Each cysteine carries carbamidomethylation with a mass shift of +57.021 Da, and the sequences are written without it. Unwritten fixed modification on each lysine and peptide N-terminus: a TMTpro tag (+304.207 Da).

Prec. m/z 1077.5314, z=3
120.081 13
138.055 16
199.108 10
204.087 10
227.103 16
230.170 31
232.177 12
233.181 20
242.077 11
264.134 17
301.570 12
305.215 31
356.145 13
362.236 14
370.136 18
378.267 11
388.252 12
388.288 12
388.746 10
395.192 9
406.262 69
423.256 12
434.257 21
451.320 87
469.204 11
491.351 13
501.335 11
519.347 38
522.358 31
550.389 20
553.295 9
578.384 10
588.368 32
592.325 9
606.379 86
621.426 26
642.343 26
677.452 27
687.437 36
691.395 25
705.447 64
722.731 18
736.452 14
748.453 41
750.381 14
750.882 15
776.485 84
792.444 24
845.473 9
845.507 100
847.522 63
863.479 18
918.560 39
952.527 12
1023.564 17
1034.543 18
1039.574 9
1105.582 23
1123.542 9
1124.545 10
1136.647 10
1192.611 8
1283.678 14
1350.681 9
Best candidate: TLSVAAAFNEDEDSEPEEM[+15.9949]PPEAK [strong, 90%]
PTMs: oxidation on M19; Calculated monoisotopic mass: 3229.5470 Da; Error: +7.9 ppm; Bonds covered: 11 of 23; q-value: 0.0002; Neutral mass: 3229.572 Da
Assignments: 451.32 (y1); 522.36 (y2); 748.45 (y4); 845.51 (y5); 423.26 (y5^2+); 406.26 (b1); 519.35 (b2); 606.38 (b3); 705.45 (b4); 776.49 (b5); 847.52 (b6); 918.56 (b7); 1283.68 (y9-CH4SO); 501.34 (b2-H2O); 588.37 (b3-H2O); 687.44 (b4-H2O); 378.27 (a1); 491.35 (a2); 578.38 (a3); 677.45 (a4); 199.11 (internal-EP-CO); 227.10 (internal-EP); 356.15 (internal-EPE); 395.19 (internal-PPEA); 120.08 (imm F); 305.22 (cleaved tag)

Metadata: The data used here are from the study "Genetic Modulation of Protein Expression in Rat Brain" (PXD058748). The biological source of the sample is Rattus norvegicus. Sample details: material: whole brain. The enzyme used for digestion was trypsin. MS2 spectra: HCD, acquired on Orbitrap Fusion.